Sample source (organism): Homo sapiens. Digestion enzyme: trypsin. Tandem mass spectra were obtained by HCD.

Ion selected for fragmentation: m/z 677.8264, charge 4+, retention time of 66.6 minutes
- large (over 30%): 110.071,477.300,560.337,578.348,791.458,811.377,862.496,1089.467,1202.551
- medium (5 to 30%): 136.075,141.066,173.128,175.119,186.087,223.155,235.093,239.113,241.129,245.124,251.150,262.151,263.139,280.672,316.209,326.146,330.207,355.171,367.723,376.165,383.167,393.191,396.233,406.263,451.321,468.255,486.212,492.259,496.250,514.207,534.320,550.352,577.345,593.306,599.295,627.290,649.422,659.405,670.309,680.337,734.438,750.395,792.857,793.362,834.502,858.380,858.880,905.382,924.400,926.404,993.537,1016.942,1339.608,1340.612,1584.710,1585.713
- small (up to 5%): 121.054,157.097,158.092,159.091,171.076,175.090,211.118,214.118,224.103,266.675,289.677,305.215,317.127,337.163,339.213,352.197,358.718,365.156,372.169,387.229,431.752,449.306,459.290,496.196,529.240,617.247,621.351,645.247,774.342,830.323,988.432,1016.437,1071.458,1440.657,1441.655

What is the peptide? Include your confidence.
1. (tmtpro)-TATVGGAMMGSTHIYDMSTVMSR (0.99)

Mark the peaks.
110.071: H immonium
136.075: Y immonium
157.097: int VG
158.092: y1-NH3
175.119: y1
186.087: int GGA
211.118: int TH-CO
214.118: int VGG
223.155: int HI-CO
239.113: int TH
245.124: y2-NH3
251.150: int HI
262.151: y2
305.215: cleaved tag
317.127: int GGAM
326.146: int STH
352.197: int THI
376.165: y3-NH3
383.167: int GSTH
393.191: y3
406.263: b1
449.306: a2
459.290: b2-H2O
477.300: b2
492.259: y4
529.240: int HIYD
550.352: a3
560.337: b3-H2O
578.348: b3
593.306: y5
659.405: b4-H2O
670.309: y11^2+
680.337: y6
734.438: b5
791.458: b6
792.857: y14^2+
793.362: y7-H2O
811.377: y7
834.502: a7
858.380: y15^2+
858.880: y15^2+ isotope
862.496: b7
926.404: y8
993.537: b8
1016.437: y19^2+
1016.942: y19^2+ isotope
1071.458: y9-H2O
1089.467: y9
1202.551: y10
1339.608: y11
1340.612: y11 isotope
1440.657: y12
1441.655: y12 isotope
1584.710: y14
1585.713: y14 isotope

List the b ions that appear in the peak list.
b1, b2, b3, b5, b6, b7 and b8.

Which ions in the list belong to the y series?
y1, y2, y3, y4, y5, y6, y7, y8, y9, y10, y11, y12, y14, y15 and y19.

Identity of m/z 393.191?
m/z 393.191 = y3; the last 3 residues (MSR), charge 1+.